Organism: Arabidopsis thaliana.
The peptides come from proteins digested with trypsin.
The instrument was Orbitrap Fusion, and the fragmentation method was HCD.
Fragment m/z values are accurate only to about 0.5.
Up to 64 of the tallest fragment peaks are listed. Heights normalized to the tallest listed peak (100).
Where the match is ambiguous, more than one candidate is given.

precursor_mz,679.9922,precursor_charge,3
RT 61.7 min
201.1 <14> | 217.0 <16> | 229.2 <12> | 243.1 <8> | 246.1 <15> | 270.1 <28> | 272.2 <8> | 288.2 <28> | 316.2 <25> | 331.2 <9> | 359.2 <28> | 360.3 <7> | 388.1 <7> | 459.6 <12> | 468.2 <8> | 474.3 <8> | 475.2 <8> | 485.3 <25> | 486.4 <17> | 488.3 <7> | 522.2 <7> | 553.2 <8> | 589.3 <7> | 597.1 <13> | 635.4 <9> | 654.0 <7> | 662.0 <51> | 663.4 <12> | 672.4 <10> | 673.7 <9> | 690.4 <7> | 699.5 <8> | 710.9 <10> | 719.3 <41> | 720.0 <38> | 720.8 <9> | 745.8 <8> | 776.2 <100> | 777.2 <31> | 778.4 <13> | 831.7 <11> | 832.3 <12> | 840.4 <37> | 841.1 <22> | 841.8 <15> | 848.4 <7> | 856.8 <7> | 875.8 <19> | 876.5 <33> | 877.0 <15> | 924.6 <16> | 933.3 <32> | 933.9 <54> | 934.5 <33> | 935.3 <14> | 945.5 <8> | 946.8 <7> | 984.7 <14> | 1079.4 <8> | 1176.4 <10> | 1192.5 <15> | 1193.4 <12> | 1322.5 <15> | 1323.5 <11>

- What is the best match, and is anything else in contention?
  ATDAEIDFDDLSRDDLVK
Chance of being right: 0.99

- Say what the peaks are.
    246.1 y2 +VK
  474.3 y4 +DL
  589.3 y5 +D
  832.3 y7 +SR
  945.5 y8 +L
  1322.5 y11 +FDD
  662.0 y11++
  719.3 y12++ +D
  776.2 y13++ +I
  875.8 y15++ +AE
  933.3 y16++ +D
  288.2 b3 +ATD
  488.3 b5 +AE
  946.8 b17++
  229.2 y2-NH3
  924.6 y16-H2O++
  270.1 b3-H2O
  331.2 a4
  359.2 y3 or b4
  840.4 y14++ or b15++
  1323.5 y11 isotope

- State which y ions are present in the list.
  y2, y4, y5, y7, y8, y11, y12, y13, y15 and y16.

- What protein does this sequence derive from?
  GrpE protein homolog 1, mitochondrial (Mge1, Q9FLP3), residues 104 to 121; it is shared, with other genes numbering 3.

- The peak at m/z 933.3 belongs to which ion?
  What appears at m/z 933.3 is y16++, namely the last 16 residues (DAEIDFDDLSRDDLVK), charge 2+.

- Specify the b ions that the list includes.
  b3, b5 and b17.